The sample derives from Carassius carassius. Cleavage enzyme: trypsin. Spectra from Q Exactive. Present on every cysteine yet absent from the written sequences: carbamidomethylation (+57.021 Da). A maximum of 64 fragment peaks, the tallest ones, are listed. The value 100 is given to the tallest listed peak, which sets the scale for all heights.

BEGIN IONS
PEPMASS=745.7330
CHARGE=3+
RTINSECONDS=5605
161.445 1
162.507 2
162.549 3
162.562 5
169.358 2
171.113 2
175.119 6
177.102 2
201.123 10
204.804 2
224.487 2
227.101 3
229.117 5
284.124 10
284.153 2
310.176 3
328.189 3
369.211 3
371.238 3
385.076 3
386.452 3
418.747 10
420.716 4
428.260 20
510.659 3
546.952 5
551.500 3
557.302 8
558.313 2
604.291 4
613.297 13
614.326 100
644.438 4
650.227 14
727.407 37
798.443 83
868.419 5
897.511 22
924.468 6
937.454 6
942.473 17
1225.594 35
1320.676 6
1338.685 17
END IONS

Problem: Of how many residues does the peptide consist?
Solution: Length: 21 residues.

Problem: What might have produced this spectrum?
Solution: EVVVKEEEPEGLVALGEGPVR
Match confidence: very strong

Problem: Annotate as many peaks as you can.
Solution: 171.113 [int GL], 175.119 [y1], 201.123 [a2], 227.101 [int EP], 229.117 [b2], 284.124 [int PEG], 310.176 [b3-H2O], 328.189 [b3], 371.238 [y3], 428.260 [y4], 557.302 [y5], 604.291 [b11-H2O 2+], 613.297 [b11 2+], 614.326 [y6], 727.407 [y7], 798.443 [y8], 897.511 [y9], 924.468 [b8-H2O], 942.473 [b8], 1225.594 [b11], 1320.676 [b12-H2O], 1338.685 [b12]